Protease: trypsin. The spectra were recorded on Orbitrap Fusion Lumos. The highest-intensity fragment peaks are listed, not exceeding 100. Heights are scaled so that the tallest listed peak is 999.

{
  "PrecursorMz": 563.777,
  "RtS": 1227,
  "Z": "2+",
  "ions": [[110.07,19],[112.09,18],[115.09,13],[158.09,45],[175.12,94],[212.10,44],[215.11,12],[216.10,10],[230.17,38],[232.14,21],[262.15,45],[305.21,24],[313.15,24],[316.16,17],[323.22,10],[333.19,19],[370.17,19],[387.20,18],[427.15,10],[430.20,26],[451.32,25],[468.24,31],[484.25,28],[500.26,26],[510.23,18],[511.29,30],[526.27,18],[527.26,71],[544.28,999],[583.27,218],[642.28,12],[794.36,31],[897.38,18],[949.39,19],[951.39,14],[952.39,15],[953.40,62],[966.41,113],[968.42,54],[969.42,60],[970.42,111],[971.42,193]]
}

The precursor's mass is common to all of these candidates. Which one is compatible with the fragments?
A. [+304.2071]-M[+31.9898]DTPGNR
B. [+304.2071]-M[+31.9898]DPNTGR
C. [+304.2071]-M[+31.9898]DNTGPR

B fits best. b and y ions matched: 4 for A, 7 for B and 4 for C.

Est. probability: 0.90
Marked peaks: 544.28 is y5, 583.27 is b2, 175.12 is y1, 527.26 is y5-NH3, 158.09 is y1-NH3, 212.10 is int PN, 468.24 is b1, 794.36 is b4, 430.20 is y4-NH3, 313.15 is int PNT, 305.21 is intact tag, 232.14 is y2, 370.17 is int PNTG, 333.19 is y3, 112.09 is R-NH3 immonium, 526.27 is y5-H2O, 316.16 is y3-NH3, 215.11 is y2-NH3, 642.28 is y6-NH3, 216.10 is int NT